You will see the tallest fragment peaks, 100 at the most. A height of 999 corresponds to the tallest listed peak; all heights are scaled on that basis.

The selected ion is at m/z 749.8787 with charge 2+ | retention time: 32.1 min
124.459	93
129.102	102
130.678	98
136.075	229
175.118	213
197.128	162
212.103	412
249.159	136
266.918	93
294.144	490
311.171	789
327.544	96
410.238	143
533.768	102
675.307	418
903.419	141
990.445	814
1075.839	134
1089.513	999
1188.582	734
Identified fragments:
| m/z | ion |
|---|---|
| 175.12 | y_1 |
| 675.31 | y_6 |
| 903.42 | y_8 |
| 990.45 | y_9 |
| 1089.51 | y_10 |
| 1188.58 | y_11 |
| 212.10 | b_2 |
| 311.17 | b_3 |
| 410.24 | b_4 |
| 294.14 | b_3-NH3 |
| 197.13 | int PV |
ID: NPVVVSIDNEGAER
How sure: very high, 99%
Formula: C62H103N19O24
Calculated mass: 1497.7423 Da
Precursor mass error: +0.3 ppm
Explained intensity: 83%
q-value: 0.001
Source protein: ribose-phosphate diphosphokinase (PF3D7_1327800, Q8IE40)
Residues: 345-358
Organism: Plasmodium falciparum
Measured neutral mass: 1497.743 Da
Order not fixed by the main ion series: N1-P2, I7-D8, N9-E13

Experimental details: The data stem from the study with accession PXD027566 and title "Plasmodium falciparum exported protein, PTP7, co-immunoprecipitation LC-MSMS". Taxon: Plasmodium falciparum 3D7. The sample: material: infected red blood cells, mid-trophozoite stage; genotype: PTP7-GFP endogenous tag; treatment: GFP-Trap pull-down of PTP7-GFP; time: mid-trophozoite stage; medium: RPMI 1640 with human serum and AlbuMAX II, human red blood cells; extract: co-immunoprecipitation eluate (GFP-Trap). Proteins were cut into peptides with trypsin. The data come from Q Exactive HF.